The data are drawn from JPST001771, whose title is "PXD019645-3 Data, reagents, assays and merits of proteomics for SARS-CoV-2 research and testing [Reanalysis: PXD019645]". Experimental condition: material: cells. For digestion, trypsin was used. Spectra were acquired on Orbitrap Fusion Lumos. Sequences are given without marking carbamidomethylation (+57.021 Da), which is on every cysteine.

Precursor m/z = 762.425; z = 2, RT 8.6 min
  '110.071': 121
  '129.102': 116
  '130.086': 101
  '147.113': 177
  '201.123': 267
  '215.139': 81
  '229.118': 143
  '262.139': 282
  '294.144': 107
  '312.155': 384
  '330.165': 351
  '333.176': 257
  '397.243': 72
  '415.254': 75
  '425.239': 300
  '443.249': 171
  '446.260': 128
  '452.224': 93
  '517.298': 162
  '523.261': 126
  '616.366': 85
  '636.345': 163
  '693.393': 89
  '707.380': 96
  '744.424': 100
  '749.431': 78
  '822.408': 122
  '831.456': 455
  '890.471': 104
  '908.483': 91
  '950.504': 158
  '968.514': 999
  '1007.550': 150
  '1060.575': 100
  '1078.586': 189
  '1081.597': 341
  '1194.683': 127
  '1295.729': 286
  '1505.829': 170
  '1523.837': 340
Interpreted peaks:
- 147.113: y1 +K
- 262.139: y2 +D
- 333.176: y3 +A
- 446.260: y4 +L
- 517.298: y5 +A
- 616.366: y6 +V
- 744.424: y7 +Q
- 831.456: y8 +S
- 968.514: y9 +H
- 1081.597: y10 +I
- 1194.683: y11 +L
- 1295.729: y12 +T
- 229.118: b2 +EV
- 330.165: b3 +T
- 443.249: b4 +L
- 693.393: b6 +IH
- 908.483: b8 +SQ
- 1007.550: b9 +V
- 1078.586: b10 +A
- 129.102: y1-H2O
- 130.086: y1-NH3
- 950.504: y9-H2O
- 312.155: b3-H2O
- 425.239: b4-H2O
- 890.471: b8-H2O
- 1060.575: b10-H2O
- 201.123: a2
- 415.254: a4
- 1523.837: precursor
- 215.139: int. TL
- 452.224: int. HSQV
- 110.071: imm(H)
Possible identities:
* EVTLIHSQVALADK (almost certain, 99%)
Modified residues: none
Molecular formula: C67H114N18O22
Backbone bonds with an ion: 12 of 13
Measured neutral mass: 1522.835 Da
Order taken from the database: E1-V2